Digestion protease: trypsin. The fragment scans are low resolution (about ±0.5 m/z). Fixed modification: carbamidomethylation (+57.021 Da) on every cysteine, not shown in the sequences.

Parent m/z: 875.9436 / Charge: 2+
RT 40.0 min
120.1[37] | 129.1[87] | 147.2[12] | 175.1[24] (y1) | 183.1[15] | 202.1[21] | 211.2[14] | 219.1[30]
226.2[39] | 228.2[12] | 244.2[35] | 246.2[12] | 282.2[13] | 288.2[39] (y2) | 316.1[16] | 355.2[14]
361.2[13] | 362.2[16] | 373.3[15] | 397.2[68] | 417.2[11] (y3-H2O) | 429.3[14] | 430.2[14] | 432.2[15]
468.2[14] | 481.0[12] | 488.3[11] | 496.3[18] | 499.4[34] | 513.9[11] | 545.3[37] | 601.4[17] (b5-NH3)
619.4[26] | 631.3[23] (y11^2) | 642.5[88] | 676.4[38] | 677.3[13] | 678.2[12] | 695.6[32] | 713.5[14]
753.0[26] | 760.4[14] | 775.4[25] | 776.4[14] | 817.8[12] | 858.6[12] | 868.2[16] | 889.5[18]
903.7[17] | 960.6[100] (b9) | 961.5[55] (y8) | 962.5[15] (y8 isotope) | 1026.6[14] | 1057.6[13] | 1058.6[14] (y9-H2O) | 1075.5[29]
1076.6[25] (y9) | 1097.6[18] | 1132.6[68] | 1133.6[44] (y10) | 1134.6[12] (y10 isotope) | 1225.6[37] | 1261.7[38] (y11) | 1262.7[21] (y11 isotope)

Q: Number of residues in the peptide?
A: Peptide length = 15 residues.

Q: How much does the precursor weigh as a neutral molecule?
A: The value is 1749.873 Da, the product of (m/z − 1.00728) and 2.

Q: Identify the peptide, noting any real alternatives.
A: FDNIQGDAVKDLM(+15.99)LR [highly likely]

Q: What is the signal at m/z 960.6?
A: The identity of the m/z 960.6 peak is b9: the first 9 residues (FDNIQGDAV), charge 1+.

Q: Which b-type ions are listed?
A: b9.

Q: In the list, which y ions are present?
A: y1, y2, y8, y9, y10 and y11.